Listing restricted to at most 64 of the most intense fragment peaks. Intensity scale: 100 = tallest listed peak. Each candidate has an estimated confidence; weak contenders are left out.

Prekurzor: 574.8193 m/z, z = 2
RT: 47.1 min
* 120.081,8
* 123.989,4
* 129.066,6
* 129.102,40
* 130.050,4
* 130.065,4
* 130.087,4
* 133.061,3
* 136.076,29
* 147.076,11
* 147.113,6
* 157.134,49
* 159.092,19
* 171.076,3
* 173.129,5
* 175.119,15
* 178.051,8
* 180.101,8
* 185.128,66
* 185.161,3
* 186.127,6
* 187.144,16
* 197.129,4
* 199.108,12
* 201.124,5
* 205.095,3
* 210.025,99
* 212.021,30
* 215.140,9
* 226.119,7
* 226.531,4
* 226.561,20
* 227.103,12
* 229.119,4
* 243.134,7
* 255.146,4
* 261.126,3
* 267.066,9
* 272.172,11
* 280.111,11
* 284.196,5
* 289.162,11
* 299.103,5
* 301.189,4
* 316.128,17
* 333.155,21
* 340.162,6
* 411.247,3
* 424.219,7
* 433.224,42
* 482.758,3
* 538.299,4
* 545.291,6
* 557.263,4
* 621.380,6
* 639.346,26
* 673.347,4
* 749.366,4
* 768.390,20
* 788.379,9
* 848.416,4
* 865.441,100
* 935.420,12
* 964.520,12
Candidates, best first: {"AIVPETTVYR": 0.99}
Molecular formula: C52H85N13O16
Backbone bonds with an ion: 6 of 9
Protein match: ATPase with chaperone activity, ATP-binding subunit (Ferpe_0227, H9UA35)
Residues: 121-130
Organism: Fervidobacterium pennivorans
Cleavage: one end was not made by the enzyme
Order not shown by the fragments: A1-I2, T7-Y9
Labelled peaks: 136.076 Imm-Y | 157.134 a2 | 173.129 int TV-CO | 175.119 y1 | 185.128 b2 | 197.129 int VP | 199.108 int PE-CO | 201.124 int TV | 227.103 int PE | 284.196 b3 | 424.219 y7-H2O++ | 433.224 y7++ | 482.758 y8++ | 538.299 y4 | 639.346 y5 | 768.390 y6 | 848.416 y7-NH3 | 865.441 y7

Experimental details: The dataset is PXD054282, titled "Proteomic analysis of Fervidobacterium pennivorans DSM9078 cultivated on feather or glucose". Species of origin: Fervidobacterium pennivorans DSM 9078. Experimental condition: strain: DSM 9078; genome: CP003260. Digestion protease: trypsin. MS instrument: Orbitrap Exploris 480.